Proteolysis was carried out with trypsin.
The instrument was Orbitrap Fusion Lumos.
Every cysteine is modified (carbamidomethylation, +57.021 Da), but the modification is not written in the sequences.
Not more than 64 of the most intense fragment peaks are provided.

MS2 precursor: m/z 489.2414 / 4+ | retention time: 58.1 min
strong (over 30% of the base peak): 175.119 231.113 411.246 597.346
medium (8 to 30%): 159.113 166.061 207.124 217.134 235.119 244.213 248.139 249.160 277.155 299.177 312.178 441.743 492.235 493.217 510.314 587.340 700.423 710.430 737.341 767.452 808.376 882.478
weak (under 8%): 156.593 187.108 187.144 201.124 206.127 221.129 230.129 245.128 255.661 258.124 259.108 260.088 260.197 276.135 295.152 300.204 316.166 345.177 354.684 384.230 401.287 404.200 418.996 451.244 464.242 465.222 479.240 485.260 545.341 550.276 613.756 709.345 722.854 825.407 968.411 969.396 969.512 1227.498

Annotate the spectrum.
156.593 -> y2 2+, 159.113 -> int. SV-CO, 175.119 -> y1, 187.108 -> int. SV, 201.124 -> int. IS, 206.127 -> y3 2+, 207.124 -> int. PH-CO, 217.134 -> int. FP-CO, 235.119 -> int. PH, 245.128 -> int. FP, 248.139 -> a2, 255.661 -> y4 2+, 258.124 -> b2-H2O, 259.108 -> b2-NH3, 260.088 -> int. SN[Deamidated]G, 276.135 -> b2, 295.152 -> y2-NH3, 299.177 -> y5 2+, 312.178 -> y2, 316.166 -> int. PFA, 384.230 -> y7 2+, 404.200 -> b7-H2O 2+, 411.246 -> y3, 441.743 -> y8 2+, 479.240 -> int. FPHP, 485.260 -> y9 2+, 492.235 -> b4-H2O, 493.217 -> b8 2+, 510.314 -> y4, 550.276 -> int. PHPFA, 597.346 -> y5, 613.756 -> b11-H2O 2+, 710.430 -> y6, 722.854 -> y13 2+, 737.341 -> b6-NH3, 767.452 -> y7, 808.376 -> b7-NH3, 825.407 -> b7, 882.478 -> y8, 968.411 -> b8-NH3, 969.512 -> y9, 1227.498 -> b11-NH3

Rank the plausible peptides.
QFPHPFACSN[Deamidated]GISVVHR, probability 0.99

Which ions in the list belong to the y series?
y1, y2, y3, y4, y5, y6, y7, y8, y9 and y13.

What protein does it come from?
Glycosyltransferase, putative (EHI_085980, C4M353), residues 1128 to 1144.